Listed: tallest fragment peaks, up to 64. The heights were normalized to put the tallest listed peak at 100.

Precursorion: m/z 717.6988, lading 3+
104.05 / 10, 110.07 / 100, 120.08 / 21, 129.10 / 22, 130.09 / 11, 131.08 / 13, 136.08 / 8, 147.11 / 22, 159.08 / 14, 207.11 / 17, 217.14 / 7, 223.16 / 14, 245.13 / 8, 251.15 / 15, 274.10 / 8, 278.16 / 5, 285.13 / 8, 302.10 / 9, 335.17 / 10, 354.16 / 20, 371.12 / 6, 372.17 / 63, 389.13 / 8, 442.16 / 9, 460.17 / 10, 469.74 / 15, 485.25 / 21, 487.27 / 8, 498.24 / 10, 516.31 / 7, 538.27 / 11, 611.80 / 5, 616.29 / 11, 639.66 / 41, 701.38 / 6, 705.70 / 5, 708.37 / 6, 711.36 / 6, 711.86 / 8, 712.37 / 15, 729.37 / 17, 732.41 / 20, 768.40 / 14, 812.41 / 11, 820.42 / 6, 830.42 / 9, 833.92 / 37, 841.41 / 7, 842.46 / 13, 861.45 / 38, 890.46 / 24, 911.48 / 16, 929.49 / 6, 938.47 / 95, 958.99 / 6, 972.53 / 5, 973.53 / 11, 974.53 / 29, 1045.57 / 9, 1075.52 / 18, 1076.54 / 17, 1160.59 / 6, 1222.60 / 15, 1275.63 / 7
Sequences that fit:
* SFHIMLTVFHPETLYGMK | high, 99%
PTMs: none; Calculated mass: 2150.0693 Da; Precursor mass error: +2.5 ppm; Intensity explained: 75%; Bonds covered: 15 of 17; From protein: Uncharacterized protein (Amuc_1219, B2URF9); Protein's organism: Akkermansia muciniphila
Annotated peaks: 104.05 = Imm-M | 110.07 = Imm-H | 120.08 = Imm-F | 129.10 = y1-18 | 130.09 = y1-17 | 136.08 = Imm-Y | 147.11 = y1 | 207.11 = a2 | 217.14 = internal IM-28 | 223.16 = internal HI-28 | 245.13 = internal IM | 251.15 = internal HI | 278.16 = y2 | 285.13 = internal FH | 335.17 = y3 | 354.16 = b3-18 | 372.17 = b3 | 469.74 = y8^2 | 485.25 = b4 | 498.24 = y4 | 538.27 = y9^2 | 611.80 = y10^2 | 616.29 = b5 | 639.66 = y16^3 | 701.38 = a6 | 711.36 = b6-18 | 711.86 = y12^2 | 712.37 = y6 | 729.37 = b6 | 768.40 = y13^2 | 812.41 = b7-18 | 830.42 = b7 | 833.92 = y14^2 | 841.41 = y7 | 890.46 = y15^2 | 911.48 = b8-18 | 929.49 = b8 | 938.47 = y8 | 958.99 = y16^2 | 1075.52 = y9 | 1222.60 = y10

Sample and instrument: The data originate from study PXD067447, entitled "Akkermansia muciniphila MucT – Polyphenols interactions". The specimen is from Akkermansia muciniphila ATCC BAA-835. The sample: strain: MucT (ATCC BAA-835); material: cells; medium: basal medium; treatment: vehicle control; time: 21 h. The proteins underwent trypsin digestion. The instrument in this experiment was Orbitrap Exploris 480; ions were fragmented by HCD.